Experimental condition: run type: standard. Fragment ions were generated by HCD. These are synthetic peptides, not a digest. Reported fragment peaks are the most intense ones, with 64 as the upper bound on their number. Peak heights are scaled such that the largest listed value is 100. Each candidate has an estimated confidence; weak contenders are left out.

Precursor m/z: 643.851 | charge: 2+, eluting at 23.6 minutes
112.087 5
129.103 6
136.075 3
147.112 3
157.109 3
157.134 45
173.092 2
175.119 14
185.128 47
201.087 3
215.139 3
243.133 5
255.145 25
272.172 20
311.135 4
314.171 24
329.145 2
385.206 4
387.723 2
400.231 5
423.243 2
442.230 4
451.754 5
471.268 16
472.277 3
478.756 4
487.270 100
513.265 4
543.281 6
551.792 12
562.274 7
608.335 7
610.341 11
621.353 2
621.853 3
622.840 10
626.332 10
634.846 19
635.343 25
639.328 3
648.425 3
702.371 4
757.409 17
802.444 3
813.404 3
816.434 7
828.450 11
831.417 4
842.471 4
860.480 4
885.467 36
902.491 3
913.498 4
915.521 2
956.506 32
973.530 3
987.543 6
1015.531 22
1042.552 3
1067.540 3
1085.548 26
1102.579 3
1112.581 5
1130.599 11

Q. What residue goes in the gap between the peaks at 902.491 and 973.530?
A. Taking the difference yields 71.039, in agreement with alanine (A), residue mass 71.037.

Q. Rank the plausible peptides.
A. ALEAGAFRAQPR, 99%

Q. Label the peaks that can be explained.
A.
112.09  imm. R-17
157.11  y1-18
157.13  a2
173.09  internal EA-28
175.12  y1
185.13  b2
201.09  internal EA
215.14  internal LE-28
243.13  internal LE
255.15  y2-17
272.17  y2
314.17  b3
329.15  internal EAGA
385.21  b4
387.72  y6^2+
400.23  y3
423.24  y7^2+
442.23  b5
451.75  y8^2+
471.27  y4
478.76  y9-17^2+
487.27  y9^2+
513.27  b6
543.28  y10-17^2+
551.79  y10^2+
608.34  y11^2+
610.34  y5-17
634.85  precursor-18^2+
635.34  precursor-17^2+
757.41  y6-17
816.43  b8
828.45  y7-17
885.47  y8-17
902.49  y8
956.51  y9-17
973.53  y9
987.54  a10
1015.53  b10
1085.55  y10-17
1102.58  y10
1112.58  b11

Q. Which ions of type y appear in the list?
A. y1, y2, y3, y4, y6, y7, y8, y9, y10 and y11.

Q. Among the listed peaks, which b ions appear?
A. b2, b3, b4, b5, b6, b8, b10 and b11.

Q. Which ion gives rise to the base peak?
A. That's y9^2+ at m/z 487.270, in other words the last 9 residues (AGAFRAQPR), charge 2+.